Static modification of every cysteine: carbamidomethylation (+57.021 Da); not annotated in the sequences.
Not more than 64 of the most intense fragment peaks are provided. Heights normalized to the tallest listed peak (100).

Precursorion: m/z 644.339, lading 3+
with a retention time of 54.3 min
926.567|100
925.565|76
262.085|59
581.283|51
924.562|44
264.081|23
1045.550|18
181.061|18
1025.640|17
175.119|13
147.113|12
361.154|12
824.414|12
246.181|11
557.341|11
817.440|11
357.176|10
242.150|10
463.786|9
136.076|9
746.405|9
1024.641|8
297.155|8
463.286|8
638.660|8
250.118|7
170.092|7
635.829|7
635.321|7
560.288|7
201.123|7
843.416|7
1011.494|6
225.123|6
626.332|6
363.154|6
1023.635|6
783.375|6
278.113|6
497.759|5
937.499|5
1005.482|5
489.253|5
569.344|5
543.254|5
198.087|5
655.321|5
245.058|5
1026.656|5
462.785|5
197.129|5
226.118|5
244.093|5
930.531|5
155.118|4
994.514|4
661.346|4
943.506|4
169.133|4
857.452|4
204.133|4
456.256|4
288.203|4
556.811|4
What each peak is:
y1 +K 147.113
y2 +V 246.181
y6 661.346
y7 +Y 824.414
y8 +I 937.499
b1 +(+26.02)-K 155.118
b5 560.288
b8 +PVT 857.452
b9 +H 994.514
b9(2+) 497.759
b11(2+) +IY 635.829
b15(2+) 843.416
b5-17 543.254
prec-17(3+) 638.660
imm Y 136.076
Likeliest peptide: (+26.02)-KGSFNPVTHIYTAQDVK
Probability correct: 0.40
Observed mass: 1929.995 Da

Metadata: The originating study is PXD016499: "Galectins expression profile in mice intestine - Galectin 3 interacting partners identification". Taxonomy: Mus musculus. Sample details: strain: C57BL/6; material: jejunum enterocytes. Proteolysis: trypsin. Fragmentation was done with HCD.